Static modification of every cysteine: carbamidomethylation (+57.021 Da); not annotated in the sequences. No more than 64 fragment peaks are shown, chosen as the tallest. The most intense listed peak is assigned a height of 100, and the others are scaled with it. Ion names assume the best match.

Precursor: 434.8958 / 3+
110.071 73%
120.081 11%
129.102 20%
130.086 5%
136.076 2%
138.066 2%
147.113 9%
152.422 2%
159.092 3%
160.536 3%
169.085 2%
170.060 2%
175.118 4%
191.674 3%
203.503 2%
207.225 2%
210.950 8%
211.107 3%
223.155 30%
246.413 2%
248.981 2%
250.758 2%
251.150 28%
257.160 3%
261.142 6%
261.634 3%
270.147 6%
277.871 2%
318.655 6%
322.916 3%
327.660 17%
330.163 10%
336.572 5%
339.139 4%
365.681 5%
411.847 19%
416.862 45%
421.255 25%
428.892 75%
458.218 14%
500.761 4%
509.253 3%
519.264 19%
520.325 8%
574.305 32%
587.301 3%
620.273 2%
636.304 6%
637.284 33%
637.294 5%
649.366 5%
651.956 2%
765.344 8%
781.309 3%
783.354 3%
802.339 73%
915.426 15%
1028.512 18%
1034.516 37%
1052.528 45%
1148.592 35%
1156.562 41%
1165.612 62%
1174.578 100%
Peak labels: 428.892 (precursor-H2O 3+), 110.071 (H immonium), 802.339 (b7), 1165.612 (y10), 1052.528 (y9), 1156.562 (b10), 1034.516 (y9-H2O), 1148.592 (y10-NH3), 637.284 (y5-NH3), 574.305 (y10-H2O 2+), 223.155 (a2), 251.150 (b2), 421.255 (b4), 129.102 (y1-H2O), 1028.512 (b9), 327.660 (y5 2+), 915.426 (b8), 458.218 (b8 2+), 147.113 (y1), 765.344 (y6-H2O), 520.325 (b5), 318.655 (y5-H2O 2+), 636.304 (y5-H2O), 130.086 (y1-NH3), 649.366 (b6), 257.160 (y2-H2O), 783.354 (y6)
Ranked matches: {"HLLGVEDLLQK with a calcium ion in place of two protons (+37.947 Da); the site is not settled": "fairly confident"}
Species: Homo sapiens | Neutral mass: 1301.666 Da

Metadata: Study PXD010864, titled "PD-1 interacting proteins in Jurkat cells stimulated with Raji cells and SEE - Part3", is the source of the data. The sample originates from Homo sapiens. The sample: strain: Jurkat T cells with Raji B cells; material: cell lysate; extract: Strep-Tactin affinity purification of PD-1 complexes. Peptides were produced with trypsin as the protease. The spectra were recorded on Orbitrap Fusion Lumos. Fragment peaks have been charge-reduced to 1+ wherever their charge could be determined.